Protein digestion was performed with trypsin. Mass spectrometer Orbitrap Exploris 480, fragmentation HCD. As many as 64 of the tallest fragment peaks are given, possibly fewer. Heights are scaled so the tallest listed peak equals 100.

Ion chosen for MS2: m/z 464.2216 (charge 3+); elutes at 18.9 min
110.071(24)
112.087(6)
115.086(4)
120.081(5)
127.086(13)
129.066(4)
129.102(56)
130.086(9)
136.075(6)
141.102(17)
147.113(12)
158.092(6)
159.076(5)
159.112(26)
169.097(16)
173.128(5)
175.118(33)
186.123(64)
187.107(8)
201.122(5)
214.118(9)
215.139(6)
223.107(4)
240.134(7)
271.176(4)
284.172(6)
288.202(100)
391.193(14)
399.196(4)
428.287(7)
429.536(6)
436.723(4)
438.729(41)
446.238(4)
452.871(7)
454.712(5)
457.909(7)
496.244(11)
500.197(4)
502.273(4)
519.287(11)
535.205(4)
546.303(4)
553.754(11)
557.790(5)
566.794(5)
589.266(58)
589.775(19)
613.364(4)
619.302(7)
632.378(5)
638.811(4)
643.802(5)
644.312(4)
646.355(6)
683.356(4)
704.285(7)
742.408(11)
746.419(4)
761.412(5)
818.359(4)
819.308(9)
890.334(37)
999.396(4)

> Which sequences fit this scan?
NVADDTRSEDLR
Probability: 0.99

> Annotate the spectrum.
imm(R-NH3) at 112.087 | y1-NH3 at 158.092 | y1 at 175.118 | a2 at 186.123 | b2 at 214.118 | y2-NH3 at 271.176 | y2 at 288.202 | y7++ at 438.729 | y8++ at 496.244 | y9++ at 553.754 | y5 at 619.302 | y11++ at 638.811

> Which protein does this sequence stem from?
Serine/arginine-rich splicing factor 10 (SRSF10, O75494), residues 16 to 27.

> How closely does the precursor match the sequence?
With a calculated m/z of 464.2234, the error comes to -3.9 ppm.

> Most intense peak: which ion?
You are looking at y2 at m/z 288.202, which corresponds to the last 2 residues (LR), charge 1+.

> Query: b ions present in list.
b2.